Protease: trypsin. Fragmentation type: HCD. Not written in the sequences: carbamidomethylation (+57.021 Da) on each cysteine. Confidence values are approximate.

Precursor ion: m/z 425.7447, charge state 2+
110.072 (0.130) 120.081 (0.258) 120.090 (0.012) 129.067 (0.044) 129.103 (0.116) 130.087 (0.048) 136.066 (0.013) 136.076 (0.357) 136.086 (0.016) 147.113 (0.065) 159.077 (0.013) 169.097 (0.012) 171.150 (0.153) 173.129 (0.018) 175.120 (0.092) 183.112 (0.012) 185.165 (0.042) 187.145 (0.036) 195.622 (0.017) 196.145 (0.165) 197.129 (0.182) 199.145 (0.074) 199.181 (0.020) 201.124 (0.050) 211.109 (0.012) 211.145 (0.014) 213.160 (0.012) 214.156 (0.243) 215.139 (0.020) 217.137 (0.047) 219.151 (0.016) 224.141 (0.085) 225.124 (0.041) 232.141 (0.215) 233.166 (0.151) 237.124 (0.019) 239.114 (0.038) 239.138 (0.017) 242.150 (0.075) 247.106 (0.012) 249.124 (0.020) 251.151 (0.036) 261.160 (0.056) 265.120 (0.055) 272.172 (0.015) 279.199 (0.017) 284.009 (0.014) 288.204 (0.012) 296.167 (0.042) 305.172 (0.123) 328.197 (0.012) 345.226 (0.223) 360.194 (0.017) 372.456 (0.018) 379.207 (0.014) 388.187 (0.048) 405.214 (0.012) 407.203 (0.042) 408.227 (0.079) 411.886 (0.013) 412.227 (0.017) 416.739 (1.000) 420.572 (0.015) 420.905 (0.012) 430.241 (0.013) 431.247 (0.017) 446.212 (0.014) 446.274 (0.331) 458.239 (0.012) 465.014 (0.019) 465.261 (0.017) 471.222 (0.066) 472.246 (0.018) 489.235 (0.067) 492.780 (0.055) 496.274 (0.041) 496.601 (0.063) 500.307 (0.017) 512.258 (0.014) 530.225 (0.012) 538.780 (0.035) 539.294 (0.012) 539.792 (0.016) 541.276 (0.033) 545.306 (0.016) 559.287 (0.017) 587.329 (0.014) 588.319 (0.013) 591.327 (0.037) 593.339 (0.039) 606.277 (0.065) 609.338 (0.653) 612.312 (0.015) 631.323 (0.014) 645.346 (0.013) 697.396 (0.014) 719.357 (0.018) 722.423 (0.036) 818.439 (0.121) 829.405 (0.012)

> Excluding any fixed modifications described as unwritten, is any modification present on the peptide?
No reportable modification.

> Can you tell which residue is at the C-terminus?
R, arginine.

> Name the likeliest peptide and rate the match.
QIYTLGR
How sure: almost certain, 99%

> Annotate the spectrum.
ion	m/z
y1	175.120
y2	232.141
y3	345.226
y4	446.274
y5	609.338
y5^2	305.172
y6	722.423
b2	242.150
b3	405.214
y3-NH3	328.197
y5-H2O	591.327
y5-H2O^2	296.167
b2-H2O	224.141
b2-NH3	225.124
b3-NH3	388.187
b4-NH3	489.235
a2	214.156
precursor-H2O^2	416.739
int(TL-CO)	187.145
int(TL-H2O)	197.129
int(TL)	215.139
int(YT-CO)	237.124
int(YT-H2O)	247.106
int(YT)	265.120
imm Y	136.076